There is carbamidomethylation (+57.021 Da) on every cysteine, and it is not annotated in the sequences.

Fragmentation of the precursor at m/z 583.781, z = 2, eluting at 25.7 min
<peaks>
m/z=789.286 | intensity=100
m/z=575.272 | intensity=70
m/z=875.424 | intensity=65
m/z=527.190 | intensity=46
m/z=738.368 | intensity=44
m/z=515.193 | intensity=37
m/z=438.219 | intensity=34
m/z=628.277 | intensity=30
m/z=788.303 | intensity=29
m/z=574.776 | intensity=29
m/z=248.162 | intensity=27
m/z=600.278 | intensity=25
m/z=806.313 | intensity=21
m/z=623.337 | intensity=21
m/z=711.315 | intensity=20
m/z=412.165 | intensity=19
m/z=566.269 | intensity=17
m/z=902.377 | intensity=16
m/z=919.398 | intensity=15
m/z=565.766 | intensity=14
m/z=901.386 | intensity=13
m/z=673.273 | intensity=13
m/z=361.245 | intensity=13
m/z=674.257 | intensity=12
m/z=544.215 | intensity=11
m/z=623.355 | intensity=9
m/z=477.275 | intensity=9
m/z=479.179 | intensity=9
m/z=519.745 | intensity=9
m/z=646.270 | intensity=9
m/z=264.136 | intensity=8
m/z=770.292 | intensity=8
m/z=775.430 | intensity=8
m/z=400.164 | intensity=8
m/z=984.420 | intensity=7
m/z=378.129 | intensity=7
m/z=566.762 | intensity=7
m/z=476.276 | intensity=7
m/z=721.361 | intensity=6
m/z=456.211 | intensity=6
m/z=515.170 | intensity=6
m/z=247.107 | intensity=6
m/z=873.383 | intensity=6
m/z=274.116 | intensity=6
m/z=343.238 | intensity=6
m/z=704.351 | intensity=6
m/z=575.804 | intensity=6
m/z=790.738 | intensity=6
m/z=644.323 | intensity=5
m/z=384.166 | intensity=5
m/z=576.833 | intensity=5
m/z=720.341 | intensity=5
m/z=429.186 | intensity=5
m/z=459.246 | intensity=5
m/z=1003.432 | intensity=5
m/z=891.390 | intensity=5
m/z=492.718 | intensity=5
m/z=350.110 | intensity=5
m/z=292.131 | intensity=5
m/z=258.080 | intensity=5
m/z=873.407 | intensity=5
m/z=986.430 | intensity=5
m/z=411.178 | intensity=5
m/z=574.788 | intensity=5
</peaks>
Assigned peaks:
- b6-NH3, 789.286
- p-NH3^2, 575.272
- y7, 875.424
- b4-NH3, 527.190
- y6, 738.368
- internal-HDFD, 515.193
- y7^2, 438.219
- b6-H2O, 788.303
- p-H2O^2, 574.776
- y2, 248.162
- b6, 806.313
- y5, 623.337
- b3-NH3, 412.165
- b7-NH3, 902.377
- b7, 919.398
- b7-H2O, 901.386
- b5-H2O, 673.273
- y3, 361.245
- b5-NH3, 674.257
- b4, 544.215
- y8^2, 519.745
- a2, 264.136
- internal-HDF, 400.164
- internal-DFD, 378.129
- y4, 476.276
- b2-H2O, 274.116
- y3-H2O, 343.238
- b3, 429.186
- y4-NH3, 459.246
- b8-NH3, 1003.432
- b2, 292.131
- b3-H2O, 411.178
Top candidate: QYHDFDITK - 0.99
Modifications: none
Elemental formula: C53H75N13O17
Matched intensity: 72%
Bonds covered: 7 of 8
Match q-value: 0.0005
Protein: Uncharacterized protein (XAT740_LOCUS50342, A0A816CCU6)

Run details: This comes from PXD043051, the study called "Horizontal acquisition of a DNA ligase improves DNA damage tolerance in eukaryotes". The sample comes from Adineta vaga. Bdelloid rotifer Adineta vaga was exposed to X-ray radiation and its soluble proteome was compared with non-irradiated animals at several times after irradiation. The aim was to find proteins induced by ionizing radiation, such as a horizontally acquired DNA ligase. Sample conditions: material: whole animal soluble protein extract. enzyme=trypsin. The spectra were recorded on timsTOF Pro.